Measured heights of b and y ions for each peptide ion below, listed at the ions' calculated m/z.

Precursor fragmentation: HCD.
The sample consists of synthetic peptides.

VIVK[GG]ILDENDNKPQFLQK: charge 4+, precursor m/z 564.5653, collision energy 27
147.1128 ... 13 [y1]
213.1598 ... 33 [b2]
268.1656 ... 2 [y4++]
275.1714 ... 4 [y2]
312.2282 ... 2 [b3]
380.7213 ... 3 [y6++]
388.2554 ... 5 [y3]
444.7687 ... 3 [y7++]
499.2754 ... 2 [b12+++]
501.7902 ... 7 [y8++]
530.2704 ... 4 [y13+++]
559.3036 ... 11 [y9++]
616.3251 ... 15 [y10++]
648.6777 ... 24 [y15+++]
680.8464 ... 11 [y11++]
681.7005 ... 100 [y16+++]
719.3952 ... 15 [y17+++]
738.3599 ... 28 [y12++]
760.4352 ... 27 [y6]
794.9019 ... 23 [y13++]
796.9358 ... 4 [b13++]
851.4440 ... 30 [y14++]
972.5129 ... 7 [y15++]

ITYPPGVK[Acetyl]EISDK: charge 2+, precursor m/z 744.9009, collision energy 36
147.1128 ... 11 [y1]
215.1390 ... 12 [b2]
262.1397 ... 8 [y2]
349.1718 ... 12 [y3]
462.2558 ... 9 [y4]
507.7769 ... 67 [y9++]
556.3033 ... 100 [y10++]
591.2985 ... 8 [y5]
761.4039 ... 14 [y6]
860.4724 ... 4 [y7]
917.4938 ... 24 [y8]
1014.5466 ... 77 [y9]
1111.5994 ... 57 [y10]
1274.6627 ... 3 [y11]

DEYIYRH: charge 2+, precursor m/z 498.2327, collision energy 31
156.0768 ... 35 [y1]
245.0768 ... 76 [b2]
312.1779 ... 15 [y2]
376.1979 ... 24 [y5++]
408.1401 ... 27 [b3]
475.2412 ... 100 [y3]
588.3253 ... 88 [y4]
751.3886 ... 80 [y5]
840.3887 ... 11 [b6]

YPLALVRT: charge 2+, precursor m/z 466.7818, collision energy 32
120.0655 ... 1 [y1]
261.1234 ... 15 [b2]
276.1666 ... 3 [y2]
374.2074 ... 3 [b3]
375.2350 ... 9 [y3]
385.2502 ... 48 [y7++]
445.2445 ... 2 [b4]
488.3191 ... 24 [y4]
559.3562 ... 100 [y5]
672.4403 ... 85 [y6]
769.4930 ... 30 [y7]

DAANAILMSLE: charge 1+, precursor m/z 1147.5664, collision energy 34
148.0604 ... 3 [y1]
187.0713 ... 5 [b2]
258.1085 ... 10 [b3]
261.1445 ... 6 [y2]
348.1765 ... 3 [y3]
372.1514 ... 16 [b4]
443.1885 ... 100 [b5]
479.2170 ... 2 [y4]
556.2725 ... 50 [b6]
592.3011 ... 2 [y5]
669.3566 ... 16 [b7]
800.3971 ... 5 [b8]
887.4291 ... 4 [b9]

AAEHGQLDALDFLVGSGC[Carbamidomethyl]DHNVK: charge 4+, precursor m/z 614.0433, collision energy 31
143.0815 ... 3 [b2]
147.1128 ... 12 [y1]
360.2242 ... 5 [y3]
411.6907 ... 14 [b8++]
415.1847 ... 14 [y7++]
447.2092 ... 16 [b9++]
458.7007 ... 13 [y8++]
466.2045 ... 4 [b5]
483.2260 ... 5 [y13+++]
487.2114 ... 59 [y9++]
497.2831 ... 14 [y4]
536.7457 ... 78 [y10++]
561.2647 ... 14 [b11++]
593.2877 ... 23 [y11++]
594.2631 ... 29 [b6]
612.3100 ... 6 [y5]
666.8219 ... 23 [y12++]
707.3471 ... 12 [b7]
724.3354 ... 41 [y13++]
772.3406 ... 4 [y6]
780.8774 ... 12 [y14++]
822.3741 ... 51 [b8]
829.3621 ... 20 [y7]
893.4112 ... 71 [b9]
916.3942 ... 18 [y8]
973.4156 ... 100 [y9]
1072.4840 ... 41 [y10]
1121.5222 ... 28 [b11]
1185.5681 ... 7 [y11]
1268.5906 ... 6 [b12]

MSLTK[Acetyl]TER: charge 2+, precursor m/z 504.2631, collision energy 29
175.1190 ... 11 [y1]
219.0798 ... 32 [b2]
288.1610 ... 2 [y4++]
304.1616 ... 6 [y2]
332.1638 ... 4 [b3]
338.6848 ... 11 [y5++]
395.2269 ... 26 [y6++]
405.2092 ... 23 [y3]
433.2115 ... 3 [b4]
438.7429 ... 3 [y7++]
575.3148 ... 40 [y4]
676.3624 ... 100 [y5]
789.4465 ... 70 [y6]
876.4785 ... 97 [y7]

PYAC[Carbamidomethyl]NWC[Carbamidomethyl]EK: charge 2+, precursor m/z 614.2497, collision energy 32
147.1128 ... 8 [y1]
261.1234 ... 39 [b2]
276.1554 ... 6 [y2]
332.1605 ... 15 [b3]
436.1860 ... 32 [y3]
448.6731 ... 3 [y6++]
492.1911 ... 4 [b4]
565.7233 ... 3 [y8++]
606.2341 ... 3 [b5]
622.2654 ... 19 [y4]
736.3083 ... 19 [y5]
792.3134 ... 3 [b6]
896.3389 ... 39 [y6]
952.3440 ... 1 [b7]
967.3760 ... 100 [y7]
1130.4393 ... 59 [y8]

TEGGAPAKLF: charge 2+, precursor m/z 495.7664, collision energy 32
166.0863 ... 36 [y1]
231.0975 ... 100 [b2]
279.1703 ... 12 [y2]
288.1190 ... 11 [b3]
288.1812 ... 17 [y5++]
345.1405 ... 7 [b4]
407.2653 ... 24 [y3]
416.1776 ... 8 [b5]
478.3024 ... 5 [y4]
575.3552 ... 90 [y5]
584.2675 ... 3 [b7]
646.3923 ... 7 [y6]
703.4138 ... 7 [y7]
712.3624 ... 4 [b8]
760.4352 ... 97 [y8]
825.4465 ... 9 [b9]
889.4778 ... 5 [y9]